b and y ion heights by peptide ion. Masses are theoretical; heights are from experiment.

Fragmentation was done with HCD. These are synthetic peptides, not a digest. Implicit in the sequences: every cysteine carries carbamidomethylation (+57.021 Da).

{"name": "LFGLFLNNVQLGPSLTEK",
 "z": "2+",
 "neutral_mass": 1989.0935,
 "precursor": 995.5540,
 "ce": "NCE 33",
 "mzs": [147.113, 261.160, 276.155, 318.181, 377.203, 431.265, 490.287, 577.319, 578.334, 674.372, 691.418, 731.393, 805.461, 844.477, 919.504, 972.536, 1018.572, 1071.604, 1146.631, 1185.647, 1299.690, 1412.774, 1413.789, 1559.843, 1729.948],
 "intensities": [6, 34, 7, 100, 26, 23, 8, 3, 15, 40, 4, 98, 3, 46, 3, 32, 5, 21, 2, 20, 37, 23, 12, 12, 1],
 "assignment": ["y1", "b2", "y2", "b3", "y3", "b4", "y4", "y5", "b5", "y6", "b6", "y7", "b7", "y8", "b8", "y9", "b9", "y10", "b10", "y11", "y12", "y13", "b13", "y14", "y16"]}

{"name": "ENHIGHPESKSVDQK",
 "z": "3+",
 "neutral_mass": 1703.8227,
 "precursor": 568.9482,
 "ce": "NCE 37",
 "mzs": [147.113, 244.093, 275.171, 344.662, 381.152, 390.198, 393.188, 396.217, 457.709, 489.267, 494.236, 509.264, 551.257, 565.273, 576.299, 577.794, 606.304, 608.789, 658.323, 662.846, 688.316, 704.394, 715.837, 731.376, 791.426, 914.411, 920.468, 1017.521, 1211.601],
 "intensities": [46, 12, 70, 3, 100, 25, 11, 7, 3, 10, 25, 74, 30, 2, 44, 11, 17, 6, 3, 21, 42, 14, 12, 12, 64, 5, 22, 64, 3],
 "assignment": ["y1", "b2", "y2", "b6^2", "b3", "y3", "b7^2", "y7^2", "b8^2", "y4", "b4", "y9^2", "b5", "b10^2", "y5", "y10^2", "y11^2", "b11^2", "b12^2", "y12^2", "b6", "y6", "b13^2", "y13^2", "y7", "b8", "y8", "y9", "y11"]}

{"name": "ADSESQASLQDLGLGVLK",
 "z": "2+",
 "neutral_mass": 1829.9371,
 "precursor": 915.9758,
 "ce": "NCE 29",
 "mzs": [147.113, 187.071, 260.197, 274.103, 359.265, 403.146, 416.287, 490.178, 528.327, 586.392, 618.237, 689.274, 699.476, 814.503, 942.562, 1055.646, 1142.678, 1213.715, 1341.774, 1428.806],
 "intensities": [27, 19, 55, 25, 10, 23, 51, 14, 9, 51, 27, 40, 30, 41, 65, 47, 100, 88, 25, 25],
 "assignment": ["y1", "b2", "y2", "b3", "y3", "b4", "y4", "b5", "y10^2", "y6", "b6", "b7", "y7", "y8", "y9", "y10", "y11", "y12", "y13", "y14"]}

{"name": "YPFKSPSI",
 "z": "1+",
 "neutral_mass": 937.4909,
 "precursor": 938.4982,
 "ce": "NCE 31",
 "mzs": [219.134, 261.123, 316.187, 403.219, 408.192, 531.314, 536.287, 623.319, 678.382, 720.372, 775.435, 807.404],
 "intensities": [9, 66, 33, 19, 47, 34, 76, 100, 7, 8, 14, 5],
 "assignment": ["y2", "b2", "y3", "y4", "b3", "y5", "b4", "b5", "y6", "b6", "y7", "b7"]}

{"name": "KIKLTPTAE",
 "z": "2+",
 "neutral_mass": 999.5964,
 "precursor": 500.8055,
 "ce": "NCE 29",
 "mzs": [148.060, 219.098, 242.186, 320.145, 341.237, 370.281, 391.760, 417.198, 427.279, 483.365, 518.246, 584.413, 631.330, 681.466, 759.425, 782.513, 853.551, 872.509],
 "intensities": [100, 97, 15, 8, 3, 11, 28, 76, 76, 18, 24, 43, 2, 6, 29, 38, 33, 24],
 "assignment": ["y1", "y2", "b2", "y3", "b6^2", "b3", "b7^2", "y4", "b8^2", "b4", "y5", "b5", "y6", "b6", "y7", "b7", "b8", "y8"]}

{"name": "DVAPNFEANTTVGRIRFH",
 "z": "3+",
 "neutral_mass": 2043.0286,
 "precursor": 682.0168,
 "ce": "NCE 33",
 "mzs": [156.077, 215.103, 286.140, 303.145, 393.230, 442.764, 459.246, 493.288, 543.812, 572.330, 600.833, 636.352, 700.873, 774.408, 831.429, 871.453, 879.955, 915.474],
 "intensities": [28, 61, 11, 2, 1, 1, 1, 2, 4, 2, 10, 41, 33, 57, 57, 10, 100, 28],
 "assignment": ["y1", "b2", "b3", "y2", "y6^2", "y7^2", "y3", "y8^2", "y9^2", "y4", "y10^2", "y11^2", "y12^2", "y13^2", "y14^2", "b16^2", "y15^2", "y16^2"]}